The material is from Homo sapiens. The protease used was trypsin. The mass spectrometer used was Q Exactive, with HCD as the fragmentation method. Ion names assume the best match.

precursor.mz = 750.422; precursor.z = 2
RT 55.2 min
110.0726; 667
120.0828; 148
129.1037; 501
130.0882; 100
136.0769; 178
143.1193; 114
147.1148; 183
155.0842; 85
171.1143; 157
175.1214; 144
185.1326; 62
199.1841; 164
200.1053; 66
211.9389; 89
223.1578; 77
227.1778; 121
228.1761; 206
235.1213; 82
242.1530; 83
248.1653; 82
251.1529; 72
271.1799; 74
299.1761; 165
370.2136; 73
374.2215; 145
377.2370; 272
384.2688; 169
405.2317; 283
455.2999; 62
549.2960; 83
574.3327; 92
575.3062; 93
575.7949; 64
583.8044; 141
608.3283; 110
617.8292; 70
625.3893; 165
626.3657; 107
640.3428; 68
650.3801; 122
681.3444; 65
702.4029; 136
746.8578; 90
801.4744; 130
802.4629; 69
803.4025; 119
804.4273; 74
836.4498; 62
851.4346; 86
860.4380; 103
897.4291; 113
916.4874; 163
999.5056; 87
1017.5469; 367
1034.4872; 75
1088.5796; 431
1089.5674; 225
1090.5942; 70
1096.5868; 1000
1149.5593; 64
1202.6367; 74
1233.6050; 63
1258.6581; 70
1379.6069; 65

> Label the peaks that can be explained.
143.12 -> a2; 171.11 -> b2; 175.12 -> y1; 242.15 -> b3; 271.18 -> a4; 299.18 -> b4; 374.22 -> y3; 574.33 -> y5; 702.40 -> y6; 801.47 -> y7; 916.49 -> y8; 1017.55 -> y9; 1088.58 -> y10

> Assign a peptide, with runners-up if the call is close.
{"GLAGLATDVQTVAQR": "secure"}

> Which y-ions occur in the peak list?
y1, y3, y5, y6, y7, y8, y9 and y10.

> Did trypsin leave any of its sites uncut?
No missed cleavages.